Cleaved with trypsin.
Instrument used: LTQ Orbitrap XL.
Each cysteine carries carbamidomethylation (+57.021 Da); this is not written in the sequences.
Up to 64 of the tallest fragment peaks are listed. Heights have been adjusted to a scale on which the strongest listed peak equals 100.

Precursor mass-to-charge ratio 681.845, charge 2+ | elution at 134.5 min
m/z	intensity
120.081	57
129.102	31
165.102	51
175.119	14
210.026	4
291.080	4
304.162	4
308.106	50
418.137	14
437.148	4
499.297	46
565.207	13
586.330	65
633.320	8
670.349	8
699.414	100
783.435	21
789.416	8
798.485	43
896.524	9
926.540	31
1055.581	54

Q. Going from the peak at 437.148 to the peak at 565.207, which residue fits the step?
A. The peaks are 128.059 apart, matching glutamine (Q) with residue mass 128.059.

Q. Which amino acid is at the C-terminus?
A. R = arginine.

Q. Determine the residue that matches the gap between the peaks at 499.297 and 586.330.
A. The residue matching the gap of 87.033 is serine (S), residue mass 87.032.

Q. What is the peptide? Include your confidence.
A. {"FCEQVLSPLNR": "almost certain"}

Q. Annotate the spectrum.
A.
ion	m/z
F immonium	120.081
y1	175.119
b2	308.106
internal CEQ	418.137
b3	437.148
y4	499.297
b4	565.207
y5	586.330
y6	699.414
y7	798.485
y8	926.540
y9	1055.581

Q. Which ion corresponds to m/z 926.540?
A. You are looking at y8 at m/z 926.540, which corresponds to the last 8 residues (QVLSPLNR), charge 1+.